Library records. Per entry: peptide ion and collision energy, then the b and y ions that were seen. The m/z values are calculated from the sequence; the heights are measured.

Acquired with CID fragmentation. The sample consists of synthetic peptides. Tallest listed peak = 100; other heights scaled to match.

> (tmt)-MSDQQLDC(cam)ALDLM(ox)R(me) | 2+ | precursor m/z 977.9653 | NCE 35
361.211 [9.0] (b1+)
448.243 [10.0] (b2+)
449.254 [25.0] (y3+)
563.270 [100.0] (b3+)
564.281 [14.0] (y4+)
568.776 [1.0] (y9++)
677.365 [5.0] (y5+)
691.328 [9.0] (b4+)
696.834 [3.0] (y11++)
748.402 [11.0] (y6+)
797.864 [4.0] (y13++)
819.387 [29.0] (b5+)
908.433 [59.0] (y7+)
932.471 [40.0] (b6+)
1023.460 [7.0] (y8+)
1047.498 [90.0] (b7+)
1136.544 [11.0] (y9+)
1207.528 [11.0] (b8+)
1264.602 [6.0] (y10+)
1278.566 [11.0] (b9+)
1391.650 [18.0] (b10+)
1392.661 [35.0] (y11+)
1506.677 [83.0] (b11+)
1507.688 [28.0] (y12+)
1594.720 [5.0] (y13+)
1619.761 [6.0] (b12+)
1766.796 [8.0] (b13+)

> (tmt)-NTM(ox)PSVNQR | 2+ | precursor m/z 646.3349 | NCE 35
303.178 [7.0] (y2+)
344.213 [29.0] (b1+)
417.220 [21.0] (y3+)
424.208 [4.0] (y7++)
445.261 [27.0] (b2+)
474.732 [3.0] (y8++)
516.289 [5.0] (y4+)
592.296 [100.0] (b3+)
603.321 [6.0] (y5+)
689.349 [3.0] (b4+)
700.374 [92.0] (y6+)
776.381 [11.0] (b5+)
847.409 [21.0] (y7+)
875.449 [43.0] (b6+)
948.457 [22.0] (y8+)
989.492 [13.0] (b7+)
1117.551 [23.0] (b8+)

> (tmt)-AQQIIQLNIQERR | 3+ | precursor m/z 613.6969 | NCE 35
175.119 [4.2] (y1+)
230.635 [21.9] (y3++)
294.664 [2.1] (y4++)
301.207 [11.5] (b1+)
331.220 [18.8] (y2+)
351.206 [5.2] (y5++)
408.228 [6.2] (y6++)
429.266 [20.8] (b2+)
460.263 [3.1] (y3+)
464.770 [7.3] (y7++)
528.799 [16.7] (y8++)
557.324 [86.5] (b3+)
585.341 [17.7] (y9++)
588.321 [14.6] (y4+)
641.883 [15.6] (y10++)
670.409 [100.0] (b4+)
701.405 [6.2] (y5+)
705.912 [13.5] (y11++)
769.942 [25.0] (y12++)
783.493 [52.1] (b5+)
815.448 [8.3] (y6+)
832.986 [93.8] (b12++)
911.551 [54.2] (b6+)
928.532 [5.2] (y7+)
1024.635 [12.5] (b7+)
1056.591 [3.1] (y8+)
1138.678 [8.3] (b8+)
1169.675 [1.0] (y9+)
1251.762 [4.2] (b9+)
1379.821 [1.0] (b10+)
1508.863 [15.6] (b11+)

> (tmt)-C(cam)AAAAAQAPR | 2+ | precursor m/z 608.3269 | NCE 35
175.119 [11.0] (y1+)
271.656 [4.0] (y5++)
272.172 [24.0] (y2+)
342.693 [7.0] (y7++)
343.209 [12.0] (y3+)
390.201 [56.0] (b1+)
413.730 [2.0] (y9++)
461.238 [58.0] (b2+)
471.267 [14.0] (y4+)
532.275 [62.0] (b3+)
542.305 [34.0] (y5+)
603.312 [21.0] (b4+)
613.342 [13.0] (y6+)
674.349 [55.0] (b5+)
684.379 [38.0] (y7+)
745.386 [32.0] (b6+)
755.416 [60.0] (y8+)
826.453 [100.0] (y9+)
873.445 [55.0] (b7+)
944.482 [85.0] (b8+)
1041.535 [20.0] (b9+)

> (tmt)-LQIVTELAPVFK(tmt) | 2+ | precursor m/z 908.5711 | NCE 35
376.276 [12.0] (y1+)
471.313 [30.0] (b2+)
523.344 [20.0] (y2+)
584.397 [41.0] (b3+)
622.413 [2.0] (y3+)
673.418 [1.0] (y10++)
683.465 [32.0] (b4+)
719.465 [100.0] (y4+)
784.513 [15.0] (b5+)
790.502 [39.0] (y5+)
913.556 [21.0] (b6+)
1026.640 [41.0] (b7+)
1032.629 [14.0] (y7+)
1097.677 [56.0] (b8+)
1133.677 [37.0] (y8+)
1232.745 [31.0] (y9+)
1293.798 [3.0] (b10+)
1345.829 [11.0] (y10+)
1440.866 [3.0] (b11+)

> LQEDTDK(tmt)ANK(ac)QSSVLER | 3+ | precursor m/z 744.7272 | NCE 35
242.150 [8.0] (b2+)
258.661 [2.0] (y4++)
302.177 [1.0] (y5++)
304.162 [5.0] (y2+)
345.693 [5.0] (y6++)
371.193 [7.0] (b3+)
409.722 [3.0] (y7++)
417.246 [11.0] (y3+)
486.219 [7.0] (b4+)
494.775 [7.0] (y8++)
516.314 [10.0] (y4+)
530.280 [9.0] (b7++)
551.796 [9.0] (y9++)
565.798 [8.0] (b8++)
587.267 [10.0] (b5+)
603.346 [21.0] (y5+)
622.820 [7.0] (b9++)
690.378 [48.0] (y6+)
702.294 [24.0] (b6+)
707.872 [33.0] (b10++)
765.944 [14.0] (y11++)
771.902 [14.0] (b11++)
815.418 [8.0] (b12++)
818.437 [35.0] (y7+)
823.457 [15.0] (y12++)
858.934 [6.0] (b13++)
873.981 [27.0] (y13++)
908.468 [7.0] (b14++)
931.495 [33.0] (y14++)
965.010 [4.0] (b15++)
988.542 [20.0] (y8+)
996.016 [100.0] (y15++)
1029.531 [12.0] (b16++)
1059.552 [5.0] (b7+)
1102.585 [16.0] (y9+)
1130.589 [5.0] (b8+)
1173.622 [12.0] (y10+)
1244.632 [3.0] (b9+)

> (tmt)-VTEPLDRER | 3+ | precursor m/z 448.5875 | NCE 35
175.119 [5.0] (y1+)
230.635 [16.0] (y3++)
288.148 [1.0] (y4++)
304.162 [2.0] (y2+)
329.239 [2.0] (b1+)
393.217 [100.0] (y6++)
430.286 [5.0] (b2+)
460.263 [1.0] (y3+)
508.262 [2.0] (y8++)
520.801 [3.0] (b7++)
559.329 [44.0] (b3+)
585.322 [11.0] (b8++)
769.466 [1.0] (b5+)
884.493 [4.0] (b6+)

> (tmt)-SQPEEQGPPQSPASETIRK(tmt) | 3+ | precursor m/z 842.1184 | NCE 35
317.202 [7.0] (b1+)
323.234 [3.0] (y3++)
373.758 [6.0] (y4++)
376.276 [8.0] (y1+)
438.279 [1.0] (y5++)
445.261 [30.0] (b2+)
481.795 [1.0] (y6++)
517.314 [1.0] (y7++)
532.377 [3.0] (y2+)
542.314 [2.0] (b3+)
565.840 [20.0] (y8++)
609.356 [8.0] (y9++)
645.461 [2.0] (y3+)
671.356 [18.0] (b4+)
673.385 [3.0] (y10++)
721.912 [9.0] (y11++)
746.509 [5.0] (y4+)
770.438 [36.0] (y12++)
798.949 [48.0] (y13++)
800.399 [29.0] (b5+)
862.978 [7.0] (y14++)
875.551 [3.0] (y5+)
927.500 [12.0] (y15++)
928.457 [44.0] (b6+)
962.583 [6.0] (y6+)
985.479 [45.0] (b7+)
992.021 [3.0] (y16++)
1033.620 [4.0] (y7+)
1040.547 [100.0] (y17++)
1075.040 [9.0] (b18++)
1082.532 [3.0] (b8+)
1104.577 [4.0] (y18++)
1130.673 [33.0] (y8+)
1217.705 [13.0] (y9+)
1307.643 [5.0] (b10+)
1345.764 [2.0] (y10+)
1394.675 [4.0] (b11+)
1442.816 [9.0] (y11+)
1539.869 [3.0] (y12+)
1596.891 [3.0] (y13+)
1778.839 [1.0] (b15+)

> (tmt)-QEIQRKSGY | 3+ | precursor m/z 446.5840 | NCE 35
182.081 [16.9] (y1+)
239.103 [7.7] (y2+)
305.669 [4.6] (y5++)
326.135 [4.6] (y3+)
358.229 [13.8] (b1+)
369.698 [9.2] (y6++)
426.240 [100.0] (y7++)
454.230 [4.6] (y4+)
487.271 [64.6] (b2+)
506.809 [41.5] (b6++)
550.325 [7.7] (b7++)
578.835 [58.4] (b8++)
600.355 [10.8] (b3+)
610.331 [6.2] (y5+)
728.414 [3.1] (b4+)
738.389 [9.2] (y6+)

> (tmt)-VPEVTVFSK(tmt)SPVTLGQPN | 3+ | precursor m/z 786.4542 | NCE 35
230.114 [4.0] (y2+)
415.194 [3.0] (y4+)
528.278 [2.0] (y5+)
629.325 [13.0] (y6+)
635.372 [1.0] (y10++)
723.442 [17.0] (b9++)
728.394 [2.0] (y7+)
752.422 [3.0] (y12++)
755.450 [2.0] (b5+)
766.958 [18.0] (b10++)
825.446 [2.0] (y8+)
865.019 [43.0] (b12++)
912.479 [4.0] (y9+)
915.542 [6.0] (b13++)
972.085 [41.0] (b14++)
1000.595 [4.0] (b15++)
1001.587 [5.0] (b7+)
1015.062 [1.0] (y17++)
1064.625 [100.0] (b16++)
1113.151 [2.0] (b17++)

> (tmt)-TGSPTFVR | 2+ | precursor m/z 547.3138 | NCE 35
175.119 [38.0] (y1+)
274.187 [5.0] (y2+)
331.218 [21.0] (b1+)
388.239 [14.0] (b2+)
421.256 [5.0] (y3+)
475.271 [42.0] (b3+)
522.303 [3.0] (y4+)
619.356 [28.0] (y5+)
673.372 [53.0] (b5+)
706.388 [11.0] (y6+)
763.410 [48.0] (y7+)
820.440 [100.0] (b6+)
919.509 [71.0] (b7+)

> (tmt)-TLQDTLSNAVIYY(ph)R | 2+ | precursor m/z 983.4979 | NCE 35
331.218 [6.0] (b1+)
418.149 [7.0] (y2+)
444.302 [17.0] (b2+)
489.726 [10.0] (y7++)
533.242 [2.0] (y8++)
572.361 [17.0] (b3+)
581.212 [30.0] (y3+)
640.308 [4.0] (y10++)
687.387 [100.0] (b4+)
694.296 [39.0] (y4+)
697.821 [4.0] (y11++)
761.851 [2.0] (y12++)
788.435 [22.0] (b5+)
793.364 [11.0] (y5+)
818.393 [8.0] (y13++)
864.402 [17.0] (y6+)
901.519 [34.0] (b6+)
988.551 [1.0] (b7+)
1065.476 [23.0] (y8+)
1102.594 [12.0] (b8+)
1173.631 [32.0] (b9+)
1178.561 [16.0] (y9+)
1272.700 [34.0] (b10+)
1279.608 [85.0] (y10+)
1385.784 [26.0] (b11+)
1394.635 [16.0] (y11+)
1522.694 [2.0] (y12+)
1548.847 [9.0] (b12+)
1635.778 [10.0] (y13+)
1791.877 [10.0] (b13+)

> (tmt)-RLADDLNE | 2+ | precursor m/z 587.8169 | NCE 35
262.103 [3.0] (y2+)
343.213 [36.0] (b4++)
375.187 [1.0] (y3+)
386.271 [2.0] (b1+)
400.727 [100.0] (b5++)
457.269 [9.0] (b6++)
499.355 [1.0] (b2+)
514.290 [56.0] (b7++)
570.393 [8.0] (b3+)
685.419 [5.0] (b4+)
800.446 [7.0] (b5+)
913.530 [5.0] (b6+)
1027.573 [2.0] (b7+)